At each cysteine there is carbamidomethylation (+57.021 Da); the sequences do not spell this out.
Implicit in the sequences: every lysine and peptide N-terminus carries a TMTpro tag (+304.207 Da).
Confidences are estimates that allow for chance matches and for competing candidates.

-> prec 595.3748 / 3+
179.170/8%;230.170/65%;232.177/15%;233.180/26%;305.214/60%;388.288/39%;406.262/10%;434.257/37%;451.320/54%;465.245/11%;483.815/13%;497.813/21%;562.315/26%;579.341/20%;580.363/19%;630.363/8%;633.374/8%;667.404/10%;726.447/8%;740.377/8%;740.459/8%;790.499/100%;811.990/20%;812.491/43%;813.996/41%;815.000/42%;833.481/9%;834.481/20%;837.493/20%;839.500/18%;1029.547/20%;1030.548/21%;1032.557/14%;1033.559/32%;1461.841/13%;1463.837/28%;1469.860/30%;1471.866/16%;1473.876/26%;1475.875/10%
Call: EQKPLEK - near certain
Modifications: only the fixed ones
Elemental formula: C62[13C]21H141N13[15N]6O22
Intensity explained: 34%
Cleavages seen: 5 of 6
Source protein: Serum response factor-binding protein 1 (SRFBP1, Q8NEF9)
Neutral mass: 1783.103 Da
Ion assignments: cleaved tag (305.214); a1 (406.262); b1 (434.257); y1 (451.320); b3^2 (497.813); b2 (562.315); y2 (580.363); b6^2 (667.404); y4 (790.499)

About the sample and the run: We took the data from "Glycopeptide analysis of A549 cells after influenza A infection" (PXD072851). Sample details: organism: Homo sapiens; influenza A virus; strain: A549; material: cells; fraction: F14. Protease used: trypsin. How were the ions fragmented? By HCD.